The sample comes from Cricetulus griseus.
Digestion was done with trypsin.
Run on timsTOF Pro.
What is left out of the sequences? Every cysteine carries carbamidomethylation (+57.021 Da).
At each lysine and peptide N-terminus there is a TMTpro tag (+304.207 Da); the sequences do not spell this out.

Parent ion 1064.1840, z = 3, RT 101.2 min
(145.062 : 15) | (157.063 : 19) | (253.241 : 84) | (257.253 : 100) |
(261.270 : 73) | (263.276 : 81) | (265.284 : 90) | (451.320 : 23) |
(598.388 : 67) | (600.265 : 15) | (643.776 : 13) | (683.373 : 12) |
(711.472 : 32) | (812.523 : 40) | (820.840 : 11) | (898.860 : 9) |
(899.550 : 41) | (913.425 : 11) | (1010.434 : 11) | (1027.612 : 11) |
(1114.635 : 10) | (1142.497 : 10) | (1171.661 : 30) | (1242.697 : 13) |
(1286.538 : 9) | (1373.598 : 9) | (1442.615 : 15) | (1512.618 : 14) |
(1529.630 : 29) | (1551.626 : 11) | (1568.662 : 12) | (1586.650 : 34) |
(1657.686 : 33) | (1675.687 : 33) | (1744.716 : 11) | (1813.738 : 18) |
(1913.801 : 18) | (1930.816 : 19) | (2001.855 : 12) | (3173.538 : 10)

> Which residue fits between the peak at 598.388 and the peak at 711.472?
Delta = 113.084; match: leucine or isoleucine (L/I) (residue mass 113.084).

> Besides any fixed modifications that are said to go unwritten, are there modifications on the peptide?
No modifications to list.

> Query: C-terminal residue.
Lysine, symbol K.

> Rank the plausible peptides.
- YSQDDNDGSSSSGASSVAGSQSTLFK (99%)

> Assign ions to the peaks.
598.388 y2 | 899.550 y5 | 812.523 y4 | 1586.650 b13-H2O | 1675.687 b14 | 1657.686 b14-H2O | 711.472 y3 | 1171.661 y8 | 1529.630 b12-H2O | 451.320 y1 | 1930.816 b17-H2O | 1442.615 b11-H2O | 145.062 internal-GS | 1242.697 y9 | 683.373 b3 | 2001.855 b18-H2O | 1010.434 b6-NH3 | 1744.716 b15-H2O | 1027.612 y6 | 913.425 b5 | 1114.635 y7 | 1142.497 b7 | 1286.538 b9 | 1373.598 b10

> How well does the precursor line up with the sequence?
The computed m/z is 1064.1804; the error is therefore +3.3 ppm.

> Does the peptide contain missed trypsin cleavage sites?
Missed cleavages: none.

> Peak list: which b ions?
b3, b5, b7, b9, b10 and b14.

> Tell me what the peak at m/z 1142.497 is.
mz=1142.497; ion=b7; description=the first 7 residues (YSQDDND), charge 1+